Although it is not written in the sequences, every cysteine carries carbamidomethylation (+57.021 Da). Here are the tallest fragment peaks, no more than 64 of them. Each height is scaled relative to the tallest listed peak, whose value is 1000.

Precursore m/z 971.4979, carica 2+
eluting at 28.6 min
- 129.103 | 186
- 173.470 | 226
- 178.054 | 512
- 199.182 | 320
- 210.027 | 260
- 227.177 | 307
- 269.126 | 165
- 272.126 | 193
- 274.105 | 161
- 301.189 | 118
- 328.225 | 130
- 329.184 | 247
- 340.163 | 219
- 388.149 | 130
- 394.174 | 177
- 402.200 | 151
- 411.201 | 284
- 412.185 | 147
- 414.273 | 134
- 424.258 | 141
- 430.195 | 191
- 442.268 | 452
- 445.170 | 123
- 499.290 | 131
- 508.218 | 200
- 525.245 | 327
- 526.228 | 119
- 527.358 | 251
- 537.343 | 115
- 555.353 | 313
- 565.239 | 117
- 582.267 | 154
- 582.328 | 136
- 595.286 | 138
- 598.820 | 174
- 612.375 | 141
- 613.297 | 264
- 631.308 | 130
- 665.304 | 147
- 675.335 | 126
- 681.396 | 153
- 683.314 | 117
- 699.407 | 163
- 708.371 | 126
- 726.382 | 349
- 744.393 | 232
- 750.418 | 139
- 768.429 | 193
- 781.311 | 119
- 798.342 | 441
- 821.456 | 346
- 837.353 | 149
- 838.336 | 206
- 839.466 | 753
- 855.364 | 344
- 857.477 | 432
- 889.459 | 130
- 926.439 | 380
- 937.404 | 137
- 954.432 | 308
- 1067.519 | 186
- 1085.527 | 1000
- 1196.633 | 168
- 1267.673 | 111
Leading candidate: LITGGLGSSAPGNAANGTDGVL
Estimated confidence: 0.90
Other contenders: none
Modifications: none
Formula: C81H136N24O31
Error: +0.5 ppm
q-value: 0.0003
Source protein: S-layer protein (KsCSTR_09970, A0A6G7GLF5)
Peak annotations: 1085.527 -> y12 | 839.466 -> b10-18 | 442.268 -> b5 | 857.477 -> b10 | 525.245 -> internal PGNAAN | 199.182 -> a2 | 555.353 -> b6 | 227.177 -> b2 | 411.201 -> internal PGNAA | 527.358 -> a6 | 329.184 -> internal ITGG | 340.163 -> internal APGN | 768.429 -> b9-18 | 272.126 -> internal DGV | 1067.519 -> y12-18 | 1196.633 -> b14 | 269.126 -> internal PGN | 699.407 -> b8 | 274.105 -> internal GTD | 681.396 -> b8-18 | 424.258 -> b5-18 | 612.375 -> b7 | 414.273 -> a5 | 328.225 -> b3 | 388.149 -> internal NGTD | 675.335 -> y7 | 537.343 -> b6-18 | 1267.673 -> b15

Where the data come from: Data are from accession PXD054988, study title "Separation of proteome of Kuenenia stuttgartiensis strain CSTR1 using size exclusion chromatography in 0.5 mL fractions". Sample from Candidatus Kuenenia stuttgartensis. Conditions of this sample: run type: fraction series; strain: CSTR1; material: cell extract; extract: size exclusion fraction F3 (0.5 mL); fraction: F3. Protease: trypsin. Fragmentation by HCD; spectra measured on Orbitrap Fusion.